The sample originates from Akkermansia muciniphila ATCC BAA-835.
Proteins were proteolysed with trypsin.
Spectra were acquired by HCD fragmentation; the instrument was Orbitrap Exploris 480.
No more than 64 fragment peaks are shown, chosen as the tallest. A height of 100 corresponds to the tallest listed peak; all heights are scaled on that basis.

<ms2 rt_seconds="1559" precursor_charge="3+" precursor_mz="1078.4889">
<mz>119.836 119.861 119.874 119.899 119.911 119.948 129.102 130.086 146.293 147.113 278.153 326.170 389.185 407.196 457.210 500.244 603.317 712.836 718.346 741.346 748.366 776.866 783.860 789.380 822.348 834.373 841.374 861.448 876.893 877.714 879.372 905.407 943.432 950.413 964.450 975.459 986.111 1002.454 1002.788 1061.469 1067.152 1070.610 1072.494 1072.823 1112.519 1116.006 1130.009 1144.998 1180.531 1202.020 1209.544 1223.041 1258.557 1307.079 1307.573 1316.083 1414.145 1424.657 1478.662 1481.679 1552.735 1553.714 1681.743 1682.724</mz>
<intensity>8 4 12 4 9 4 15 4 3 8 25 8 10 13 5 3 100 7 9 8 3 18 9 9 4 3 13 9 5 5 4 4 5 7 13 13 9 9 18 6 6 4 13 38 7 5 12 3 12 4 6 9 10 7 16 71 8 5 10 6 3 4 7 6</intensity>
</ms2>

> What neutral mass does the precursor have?
3232.445 Da, the result of (m/z minus 1.00728) times 3.

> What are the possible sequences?
VEDRTFICSEKEEDAGPTNHWADPVEMK
How sure: very high, 99%
Also possible: none found

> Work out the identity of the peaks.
{"147.11": "y1", "278.15": "y2", "407.20": "y3", "603.32": "y5", "718.35": "y6", "789.38": "y7", "975.46": "y8", "1112.52": "y9", "1424.66": "y12", "712.84": "y12^2", "1481.68": "y13", "741.35": "y13^2", "1552.74": "y14", "776.87": "y14^2", "834.37": "y15^2", "1002.45": "y26^3", "500.24": "b4", "748.37": "b6", "861.45": "b7", "964.45": "b8", "1180.53": "b10", "783.86": "b13^2", "1681.74": "b14", "841.37": "b14^2", "876.89": "b15^2", "905.41": "b16^2", "1061.47": "b19^2", "1130.01": "b20^2", "1223.04": "b21^2", "1258.56": "b22^2", "1316.08": "b23^2", "1414.15": "b25^2", "1478.66": "b26^2", "129.10": "y1-H2O", "130.09": "y1-NH3", "389.19": "y3-H2O", "1209.54": "y10-NH3", "1307.08": "b23-H2O^2", "1307.57": "b23-NH3^2", "1072.49": "p-H2O^3", "1072.82": "p-NH3^3", "326.17": "int. PVE", "457.21": "int. PVEM", "1002.79": "y26^3 M+1"}